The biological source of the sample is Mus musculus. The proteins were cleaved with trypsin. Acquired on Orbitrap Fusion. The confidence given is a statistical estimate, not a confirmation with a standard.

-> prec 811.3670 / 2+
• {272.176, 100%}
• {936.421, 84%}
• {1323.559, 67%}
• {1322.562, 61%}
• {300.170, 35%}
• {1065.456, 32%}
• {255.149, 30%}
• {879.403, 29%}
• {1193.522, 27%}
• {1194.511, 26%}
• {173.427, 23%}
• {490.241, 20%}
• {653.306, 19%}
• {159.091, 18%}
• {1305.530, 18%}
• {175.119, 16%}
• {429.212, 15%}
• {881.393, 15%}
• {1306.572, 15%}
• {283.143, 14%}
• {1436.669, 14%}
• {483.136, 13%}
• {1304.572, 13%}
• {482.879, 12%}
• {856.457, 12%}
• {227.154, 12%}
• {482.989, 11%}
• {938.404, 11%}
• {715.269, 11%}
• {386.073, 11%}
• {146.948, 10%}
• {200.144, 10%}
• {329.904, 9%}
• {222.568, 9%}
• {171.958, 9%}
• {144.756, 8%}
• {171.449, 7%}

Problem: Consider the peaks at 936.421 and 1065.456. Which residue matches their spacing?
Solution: Taking the difference yields 129.035, in agreement with glutamate (E), residue mass 129.043.

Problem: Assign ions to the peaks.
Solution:
175.119	y1+
490.241	y3+
653.306	y4+
879.403	y6+
936.421	y7+
1065.456	y8+
1193.522	y9+
1322.562	y10+
300.170	b2+
429.212	b3+
1304.572	y10-H2O+
1305.530	y10-NH3+
272.176	a2+
159.091	Imm-W
1323.559	y10+ isotope

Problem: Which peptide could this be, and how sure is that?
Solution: WIEQEGPEYWER
Reliability: almost certain

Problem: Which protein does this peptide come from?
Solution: H-2 class I histocompatibility antigen, alpha chain (H2-D1, P01895), residues 8 to 19 (shared; other genes: 3).

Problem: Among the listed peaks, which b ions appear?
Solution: b2 and b3.

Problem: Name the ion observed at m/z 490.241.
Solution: Assignment for m/z 490.241: y3+, i.e. the last 3 residues (WER), charge 1+.

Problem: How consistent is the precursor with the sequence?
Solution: The mass error is -0.9 ppm, as the calculated m/z is 811.3677.